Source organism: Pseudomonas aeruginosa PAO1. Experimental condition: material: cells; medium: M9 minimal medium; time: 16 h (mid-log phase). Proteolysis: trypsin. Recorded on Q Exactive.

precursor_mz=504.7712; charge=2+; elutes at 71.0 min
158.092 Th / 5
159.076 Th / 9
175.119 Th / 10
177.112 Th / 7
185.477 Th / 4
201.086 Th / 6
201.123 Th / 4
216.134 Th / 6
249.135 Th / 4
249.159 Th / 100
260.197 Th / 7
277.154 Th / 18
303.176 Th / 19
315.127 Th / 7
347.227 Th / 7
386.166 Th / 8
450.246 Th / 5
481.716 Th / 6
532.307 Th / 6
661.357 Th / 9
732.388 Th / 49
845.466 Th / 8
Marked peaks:
ion	m/z
y2	260.20
y3	347.23
y5	532.31
y6	661.36
y7	732.39
y8	845.47
b2	277.15
y4-NH3++	201.12
a2	249.16
AS internal	159.08
AE internal	201.09
SK internal	216.13
AEN internal	315.13
AENA internal	386.17
Best match: YLAENASKL, very strong, 99%
Elemental formula: C45H73N11O15 | Monoisotopic mass: 1007.5288 Da | Precursor error: -0.9 ppm | Share of listed intensity explained: 80% | Bonds covered: 6 of 8 | From protein: Thioredoxin peroxidase (PA3529, Q9HY81) | Residues whose order the peaks leave open: N5-A6, K8-L9